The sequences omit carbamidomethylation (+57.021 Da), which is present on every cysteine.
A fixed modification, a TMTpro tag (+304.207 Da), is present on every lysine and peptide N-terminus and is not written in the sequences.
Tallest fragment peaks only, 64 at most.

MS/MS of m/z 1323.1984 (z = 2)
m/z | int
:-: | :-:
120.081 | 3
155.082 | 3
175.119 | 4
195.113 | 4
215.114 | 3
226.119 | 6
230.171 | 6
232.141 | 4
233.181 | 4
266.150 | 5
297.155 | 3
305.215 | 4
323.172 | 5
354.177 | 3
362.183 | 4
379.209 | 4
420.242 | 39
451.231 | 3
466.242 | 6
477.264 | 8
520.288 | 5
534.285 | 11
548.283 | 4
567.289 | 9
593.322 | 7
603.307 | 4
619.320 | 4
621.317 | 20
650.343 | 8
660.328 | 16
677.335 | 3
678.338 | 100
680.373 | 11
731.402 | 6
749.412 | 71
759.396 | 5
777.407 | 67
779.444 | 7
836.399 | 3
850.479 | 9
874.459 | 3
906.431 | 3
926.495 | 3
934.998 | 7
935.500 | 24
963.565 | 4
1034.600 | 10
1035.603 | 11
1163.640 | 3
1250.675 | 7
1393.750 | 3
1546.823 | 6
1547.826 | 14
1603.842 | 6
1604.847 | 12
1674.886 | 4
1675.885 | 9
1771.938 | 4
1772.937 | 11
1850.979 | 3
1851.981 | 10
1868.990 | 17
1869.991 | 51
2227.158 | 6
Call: DGGSGVPPAGPGAASEALAVLTSFGR
Confidence: 99%
Modified residues: only the fixed ones
Formula: C109[13C]7H186N30[15N]2O38
Monoisotopic mass: 2644.3781 Da
Share of listed intensity explained: 74%
Bond coverage: 22 of 25
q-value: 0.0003
From protein: Extended synaptotagmin-1 (Esyt1, Q9Z1X1)
Residues: 27-52
Protein's organism: Rattus norvegicus
Order not shown by the fragments: P11-A14
Explained peaks: F immonium at 120.081, int(GP) at 155.082, y(1)+ at 175.119, int(PP) at 195.113, y(2)-NH3+ at 215.114, int(PAG) at 226.119, y(2)+ at 232.141, int(PPA) at 266.150, int(PGAA) at 297.155, cleaved tag at 305.215, int(PPAG) at 323.172, y(3)-NH3+ at 362.183, y(3)+ at 379.209, b(1)+ at 420.242, int(PAGPGA) at 451.231, y(4)+ at 466.242, b(2)+ at 477.264, b(3)+ at 534.285, y(5)+ at 567.289, a(4)+ at 593.322, b(4)-H2O+ at 603.307, b(4)+ at 621.317, a(5)+ at 650.343, b(5)-H2O+ at 660.328, b(5)+ at 678.338, y(6)+ at 680.373, a(6)+ at 749.412, b(6)-H2O+ at 759.396, b(6)+ at 777.407, y(7)+ at 779.444, y(8)+ at 850.479, b(7)+ at 874.459, y(20)++ at 934.998, y(9)+ at 963.565, y(10)+ at 1034.600, y(10)+ M+1 at 1035.603, y(11)+ at 1163.640, y(12)+ at 1250.675, y(16)+ at 1546.823, y(17)+ at 1603.842, y(18)+ at 1674.886, y(19)+ at 1771.938, y(20)-H2O+ at 1850.979, y(20)+ at 1868.990

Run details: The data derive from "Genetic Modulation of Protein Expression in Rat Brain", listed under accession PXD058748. Species sampled: Rattus norvegicus. Recorded for this sample: material: whole brain. The peptides result from digestion with trypsin. Instrument: Orbitrap Fusion, HCD.